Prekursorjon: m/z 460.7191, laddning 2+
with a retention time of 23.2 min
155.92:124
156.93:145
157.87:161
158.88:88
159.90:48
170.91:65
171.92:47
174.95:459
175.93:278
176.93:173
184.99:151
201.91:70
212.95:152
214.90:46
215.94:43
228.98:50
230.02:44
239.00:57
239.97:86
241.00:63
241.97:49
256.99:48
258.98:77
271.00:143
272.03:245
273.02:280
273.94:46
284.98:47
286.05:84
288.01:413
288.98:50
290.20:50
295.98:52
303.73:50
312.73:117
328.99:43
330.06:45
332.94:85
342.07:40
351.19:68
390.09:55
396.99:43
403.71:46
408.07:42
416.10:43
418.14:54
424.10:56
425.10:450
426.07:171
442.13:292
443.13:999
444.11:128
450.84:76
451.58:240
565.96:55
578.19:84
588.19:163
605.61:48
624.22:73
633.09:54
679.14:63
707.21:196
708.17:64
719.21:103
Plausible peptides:
#1 NSMQGDIR (prob. 95%)
Formula: C35H61N13O14S
Mass error: +5.9 ppm
Protein: 3-phosphoshikimate 1-carboxyvinyltransferase (aroA, P0A6D4)
Protein positions: 268-275
Species: Escherichia coli
Observed mass: 919.424 Da
Order not fixed by the main ion series: N1-S2, Q4-D6
Annotation: {"y1-H2O": 156.93, "y1": 174.95, "b2-NH3": 184.99, "b2": 201.91, "y2-NH3": 271.00, "y2": 288.01, "b3": 332.94, "y4-H2O": 442.13, "y4-NH3 or b4-H2O": 443.13, "parent-H2O++": 451.58, "y5": 588.19, "b6": 633.09, "y6": 719.21}

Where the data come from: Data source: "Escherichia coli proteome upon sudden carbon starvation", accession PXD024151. Origin (species): Escherichia coli. The protease here was trypsin. Instrument = LTQ Orbitrap Elite; fragmentation = CID. MS2 resolution: low (0.5 m/z tolerance).